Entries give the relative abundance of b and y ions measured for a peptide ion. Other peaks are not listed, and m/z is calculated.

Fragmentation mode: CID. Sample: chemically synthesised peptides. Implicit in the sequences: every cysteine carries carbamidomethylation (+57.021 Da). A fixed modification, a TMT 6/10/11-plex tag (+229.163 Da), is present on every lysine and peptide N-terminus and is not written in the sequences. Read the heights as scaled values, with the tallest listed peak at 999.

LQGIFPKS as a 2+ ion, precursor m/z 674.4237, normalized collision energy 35
343.254=450 (b1+)
410.760=40 (y5++)
439.271=10 (y6++)
463.308=90 (y2+)
471.313=400 (b2+)
503.300=20 (y7++)
528.334=360 (b3+)
560.361=999 (y3+)
621.902=859 (b7++)
641.418=759 (b4+)
707.429=699 (y4+)
788.487=749 (b5+)
820.513=120 (y5+)
877.534=529 (y6+)
885.540=30 (b6+)
1005.593=350 (y7+)

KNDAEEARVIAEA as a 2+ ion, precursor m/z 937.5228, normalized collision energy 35
365.216=20 (y7++)
494.259=20 (y9++)
573.314=70 (b6++)
587.428=70 (b1+)
608.832=70 (b7++)
644.312=50 (y12++)
658.388=140 (y6+)
686.883=190 (b8++)
701.471=110 (b2+)
729.425=519 (y7+)
736.417=100 (b9++)
792.959=170 (b10++)
816.498=839 (b3+)
828.478=260 (b11++)
858.468=330 (y8+)
887.535=160 (b4+)
892.999=999 (b12++)
987.511=150 (y9+)
1016.578=170 (b5+)
1058.548=579 (y10+)
1145.620=380 (b6+)
1173.575=50 (y11+)
1216.657=60 (b7+)
1287.618=60 (y12+)

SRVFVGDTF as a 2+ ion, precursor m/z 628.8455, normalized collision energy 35
267.134=10 (y2+)
360.224=10 (b4++)
409.758=20 (b5++)
438.269=20 (b6++)
473.303=10 (b2+)
495.782=999 (b7++)
538.251=20 (y5+)
546.306=100 (b8++)
719.440=10 (b4+)
818.509=10 (b5+)
990.557=20 (b7+)

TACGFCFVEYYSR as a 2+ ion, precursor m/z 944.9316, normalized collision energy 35
331.218=160 (b1+)
402.255=210 (b2+)
408.698=90 (y6++)
425.214=90 (y3+)
562.286=200 (b3+)
588.278=739 (y4+)
619.307=180 (b4+)
717.320=290 (y5+)
766.376=340 (b5+)
779.826=20 (y12++)
816.389=200 (y6+)
926.406=639 (b6+)
963.457=190 (y7+)
1073.475=400 (b7+)
1123.488=310 (y8+)
1172.543=480 (b8+)
1270.556=140 (y9+)
1301.586=999 (b9+)
1327.578=490 (y10+)
1464.649=260 (b10+)
1487.608=460 (y11+)
1558.645=460 (y12+)
1627.712=120 (b11+)
1714.744=190 (b12+)